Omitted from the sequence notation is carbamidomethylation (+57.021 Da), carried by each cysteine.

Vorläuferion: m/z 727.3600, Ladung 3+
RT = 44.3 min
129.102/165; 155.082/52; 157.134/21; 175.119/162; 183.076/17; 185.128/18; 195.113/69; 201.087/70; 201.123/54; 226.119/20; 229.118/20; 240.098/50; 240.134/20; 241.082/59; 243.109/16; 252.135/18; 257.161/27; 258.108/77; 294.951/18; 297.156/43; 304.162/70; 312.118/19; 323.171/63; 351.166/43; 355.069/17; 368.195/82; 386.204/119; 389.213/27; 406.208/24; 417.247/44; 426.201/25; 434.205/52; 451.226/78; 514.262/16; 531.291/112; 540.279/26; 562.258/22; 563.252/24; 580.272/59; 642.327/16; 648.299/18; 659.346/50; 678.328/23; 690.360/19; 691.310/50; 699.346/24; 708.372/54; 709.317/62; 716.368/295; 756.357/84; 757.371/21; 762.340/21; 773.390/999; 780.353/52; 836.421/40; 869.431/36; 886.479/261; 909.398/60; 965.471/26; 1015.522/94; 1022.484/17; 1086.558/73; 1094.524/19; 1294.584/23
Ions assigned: 773.390 = y7; 716.368 = y6; 886.479 = y8; 175.119 = y1; 386.204 = b3; 531.291 = y4; 1015.522 = y9; 756.357 = y7-NH3; 368.195 = b3-H2O; 258.108 = internal QE; 1086.558 = y10; 201.087 = internal EA; 304.162 = y2; 323.171 = internal PGPA; 580.272 = internal PGPAQE; 708.372 = b7; 155.082 = internal PG; 240.098 = internal QE-H2O; 659.346 = y5; 417.247 = y3; 297.156 = internal PAQ; 836.421 = b8; 257.161 = b2; 540.279 = b5; 965.471 = b9; 426.201 = internal PAQE; 699.346 = y6-NH3; 1294.584 = b12; 240.134 = b2-NH3; 226.119 = internal GPA; 690.360 = b7-H2O; 1094.524 = b10; 252.135 = internal PGP; 183.076 = internal EA-H2O; 642.327 = y5-NH3; 243.109 = internal QN; 514.262 = y4-NH3
Sequence: KQEPGPAQEEAELGGQNLER [near certain, 99%]
PTMs: none; Precursor mass error: +3.5 ppm; Intensity explained: 75%; Bonds covered: 16 of 19; Source protein: Break repair meiotic recombinase recruitment factor 1 (BRME1, Q0VDD7)

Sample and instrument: The sample is from Homo sapiens. Acquired with HCD fragmentation.